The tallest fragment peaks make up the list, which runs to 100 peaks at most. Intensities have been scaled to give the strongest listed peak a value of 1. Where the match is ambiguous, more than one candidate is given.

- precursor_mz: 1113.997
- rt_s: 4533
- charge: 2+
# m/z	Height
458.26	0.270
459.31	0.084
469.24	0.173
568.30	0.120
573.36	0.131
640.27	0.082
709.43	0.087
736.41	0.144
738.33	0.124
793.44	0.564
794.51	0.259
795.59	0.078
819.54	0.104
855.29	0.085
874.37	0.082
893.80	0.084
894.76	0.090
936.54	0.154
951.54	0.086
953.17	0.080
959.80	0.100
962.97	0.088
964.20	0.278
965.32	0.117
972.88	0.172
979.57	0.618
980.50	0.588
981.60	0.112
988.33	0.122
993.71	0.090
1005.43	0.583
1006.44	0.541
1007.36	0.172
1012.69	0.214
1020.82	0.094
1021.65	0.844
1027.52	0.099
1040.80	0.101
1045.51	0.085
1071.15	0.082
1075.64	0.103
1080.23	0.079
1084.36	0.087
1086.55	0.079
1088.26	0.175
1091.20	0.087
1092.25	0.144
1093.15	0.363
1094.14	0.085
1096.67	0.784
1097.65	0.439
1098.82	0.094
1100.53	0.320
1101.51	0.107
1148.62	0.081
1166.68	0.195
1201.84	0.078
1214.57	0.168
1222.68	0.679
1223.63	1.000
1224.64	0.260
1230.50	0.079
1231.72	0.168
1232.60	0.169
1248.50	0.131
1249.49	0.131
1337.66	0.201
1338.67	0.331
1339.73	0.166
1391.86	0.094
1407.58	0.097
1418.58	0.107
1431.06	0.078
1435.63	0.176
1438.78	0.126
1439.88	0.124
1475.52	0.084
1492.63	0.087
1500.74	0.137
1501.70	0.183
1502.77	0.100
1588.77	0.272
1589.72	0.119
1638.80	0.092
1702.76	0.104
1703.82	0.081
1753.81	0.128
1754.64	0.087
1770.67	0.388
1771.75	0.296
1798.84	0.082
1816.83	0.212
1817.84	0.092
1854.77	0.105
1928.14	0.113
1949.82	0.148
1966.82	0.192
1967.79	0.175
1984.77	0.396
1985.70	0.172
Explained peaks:
458.26,y4
573.36,y5
736.41,y6
793.44,y7
979.57,y8
1222.68,y10
1337.66,y11
1500.74,y12
640.27,b5
1005.43,b8
1248.50,b10
1148.62,y9-NH3
1798.84,y15-NH3
709.43,b6-H2O
988.33,b8-NH3
1045.51,b9-NH3
1230.50,b10-H2O
1966.82,b16-NH3
459.31,y4 13C
1967.79,b16-NH3 13C
Shortlist:
1. WPQNNSYDGWWGYDTLPK (99%)
Modified residues: none; Share of listed intensity explained: 23%; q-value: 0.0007; Precursor neutral mass: 2225.979 Da; Residues the ladder does not order: W1-N5, G9-W10, T15-K18

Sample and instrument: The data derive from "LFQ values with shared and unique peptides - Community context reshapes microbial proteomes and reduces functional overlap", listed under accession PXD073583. Recorded for this sample: medium: YCFA medium. Digestion protease: trypsin. Which fragmentation method? CID. Fragment m/z values are accurate only to about 0.5.